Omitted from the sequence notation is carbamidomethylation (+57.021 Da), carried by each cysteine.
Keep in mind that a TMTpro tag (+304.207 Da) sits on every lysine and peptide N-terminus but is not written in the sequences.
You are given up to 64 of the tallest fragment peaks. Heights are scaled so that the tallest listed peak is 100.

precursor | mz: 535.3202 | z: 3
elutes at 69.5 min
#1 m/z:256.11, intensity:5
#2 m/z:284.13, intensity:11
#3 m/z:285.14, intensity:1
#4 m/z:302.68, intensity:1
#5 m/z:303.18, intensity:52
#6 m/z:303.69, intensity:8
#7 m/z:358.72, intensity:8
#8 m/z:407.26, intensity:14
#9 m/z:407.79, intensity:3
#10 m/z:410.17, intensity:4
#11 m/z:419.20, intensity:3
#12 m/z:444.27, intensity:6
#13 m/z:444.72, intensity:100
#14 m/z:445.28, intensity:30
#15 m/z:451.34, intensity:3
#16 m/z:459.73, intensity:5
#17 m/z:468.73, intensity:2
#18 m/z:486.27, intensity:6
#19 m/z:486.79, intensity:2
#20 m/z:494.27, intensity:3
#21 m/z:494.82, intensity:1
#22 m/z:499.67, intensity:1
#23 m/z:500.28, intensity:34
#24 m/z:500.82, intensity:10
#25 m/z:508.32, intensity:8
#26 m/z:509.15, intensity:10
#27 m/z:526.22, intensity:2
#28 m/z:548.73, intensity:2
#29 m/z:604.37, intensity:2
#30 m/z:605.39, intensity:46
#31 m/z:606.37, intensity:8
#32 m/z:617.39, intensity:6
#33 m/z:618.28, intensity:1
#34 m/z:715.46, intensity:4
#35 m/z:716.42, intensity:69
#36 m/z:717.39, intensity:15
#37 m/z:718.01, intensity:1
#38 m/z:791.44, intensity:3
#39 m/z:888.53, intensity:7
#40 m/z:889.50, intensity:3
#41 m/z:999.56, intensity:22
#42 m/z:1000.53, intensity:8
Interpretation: SPQVPWPGK
Confidence: 99%
Elemental formula: C63[13C]14H120N14[15N]4O18
Theoretical neutral mass: 1602.9379 Da
Intensity explained: 78%
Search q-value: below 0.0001
Protein match: beta-N-acetylhexosaminidase (KY5_2925c, A0A291Q8Z3)
Position in protein: 529-537
Taxon: Streptomyces formicae
Measured neutral mass: 1602.939 Da
Stretches of unproven order: S1-Q3
Assigned peaks:
#1 m/z:256.11, intensity:5, label:unknown
#2 m/z:284.13, intensity:11, label:unknown
#3 m/z:285.14, intensity:1, label:unknown
#4 m/z:302.68, intensity:1, label:unknown
#5 m/z:303.18, intensity:52, label:y3++
#6 m/z:303.69, intensity:8, label:unknown
#7 m/z:358.72, intensity:8, label:b4++
#8 m/z:407.26, intensity:14, label:b5++
#9 m/z:407.79, intensity:3, label:unknown
#10 m/z:410.17, intensity:4, label:unknown
#11 m/z:419.20, intensity:3, label:unknown
#12 m/z:444.27, intensity:6, label:unknown
#13 m/z:444.72, intensity:100, label:y5++
#14 m/z:445.28, intensity:30, label:unknown
#15 m/z:451.34, intensity:3, label:y1
#16 m/z:459.73, intensity:5, label:unknown
#17 m/z:468.73, intensity:2, label:unknown
#18 m/z:486.27, intensity:6, label:unknown
#19 m/z:486.79, intensity:2, label:unknown
#20 m/z:494.27, intensity:3, label:y6++
#21 m/z:494.82, intensity:1, label:unknown
#22 m/z:499.67, intensity:1, label:unknown
#23 m/z:500.28, intensity:34, label:b6++
#24 m/z:500.82, intensity:10, label:unknown
#25 m/z:508.32, intensity:8, label:y2
#26 m/z:509.15, intensity:10, label:unknown
#27 m/z:526.22, intensity:2, label:unknown
#28 m/z:548.73, intensity:2, label:b7++
#29 m/z:604.37, intensity:2, label:unknown
#30 m/z:605.39, intensity:46, label:y3
#31 m/z:606.37, intensity:8, label:y3 M+1
#32 m/z:617.39, intensity:6, label:b3
#33 m/z:618.28, intensity:1, label:b3 M+1
#34 m/z:715.46, intensity:4, label:unknown
#35 m/z:716.42, intensity:69, label:b4
#36 m/z:717.39, intensity:15, label:b4 M+1
#37 m/z:718.01, intensity:1, label:unknown
#38 m/z:791.44, intensity:3, label:y4
#39 m/z:888.53, intensity:7, label:y5
#40 m/z:889.50, intensity:3, label:y5 M+1
#41 m/z:999.56, intensity:22, label:b6
#42 m/z:1000.53, intensity:8, label:b6 M+1

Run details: Biological source: Streptomyces formicae. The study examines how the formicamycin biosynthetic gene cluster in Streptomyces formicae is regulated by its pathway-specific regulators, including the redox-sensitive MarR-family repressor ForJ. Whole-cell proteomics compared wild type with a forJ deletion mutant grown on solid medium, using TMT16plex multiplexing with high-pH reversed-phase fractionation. The sample: material: whole-cell biomass; medium: SFM agar; time: 5 days growth. Peptides were produced with trypsin as the protease. The fragmentation method was CID, and the measurements were made on Orbitrap Eclipse. Fragment tolerance: 0.5 m/z.